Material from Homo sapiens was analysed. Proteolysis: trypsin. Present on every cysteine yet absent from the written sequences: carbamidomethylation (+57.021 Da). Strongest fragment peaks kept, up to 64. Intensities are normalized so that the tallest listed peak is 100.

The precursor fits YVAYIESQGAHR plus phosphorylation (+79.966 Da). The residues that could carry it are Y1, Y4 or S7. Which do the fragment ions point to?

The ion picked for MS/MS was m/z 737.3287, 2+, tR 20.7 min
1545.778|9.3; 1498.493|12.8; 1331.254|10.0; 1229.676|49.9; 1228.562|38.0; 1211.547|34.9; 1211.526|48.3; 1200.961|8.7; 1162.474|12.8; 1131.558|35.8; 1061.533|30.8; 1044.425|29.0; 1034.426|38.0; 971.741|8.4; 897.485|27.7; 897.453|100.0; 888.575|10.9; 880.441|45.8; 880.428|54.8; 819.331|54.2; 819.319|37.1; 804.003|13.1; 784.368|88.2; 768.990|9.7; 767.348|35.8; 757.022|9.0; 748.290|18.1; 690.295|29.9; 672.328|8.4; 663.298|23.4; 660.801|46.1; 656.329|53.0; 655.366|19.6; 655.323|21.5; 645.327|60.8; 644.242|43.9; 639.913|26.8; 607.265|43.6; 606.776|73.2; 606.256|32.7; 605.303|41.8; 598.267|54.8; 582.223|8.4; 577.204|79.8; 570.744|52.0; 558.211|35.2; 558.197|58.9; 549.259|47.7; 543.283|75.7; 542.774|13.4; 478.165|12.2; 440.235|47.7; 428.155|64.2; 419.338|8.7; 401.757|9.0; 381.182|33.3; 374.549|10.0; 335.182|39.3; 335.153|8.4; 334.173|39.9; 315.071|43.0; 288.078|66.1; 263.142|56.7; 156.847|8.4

Modification at Y4 explains b2 at 263.142, y9^2+ at 570.744 and y10 at 1211.526; modification at Y1 does not. b4 at 577.204, y7 at 784.368 and y8 at 897.453 can be explained by Y4 but not by S7. The modification is placed on Y4, which gives YVAY(+79.97)IESQGAHR.

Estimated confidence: 99%
Peaks accounted for:
y4	440.235
y6	655.323
y7	784.368
y8	897.453
y9^2+	570.744
y10	1211.526
y10^2+	606.256
b2	263.142
b3	334.173
b4	577.204
b5	690.295
b6	819.331
b8	1034.426
b10	1162.474
y7-NH3	767.348
y8-NH3	880.428
int(AY(+79.97)I)	428.155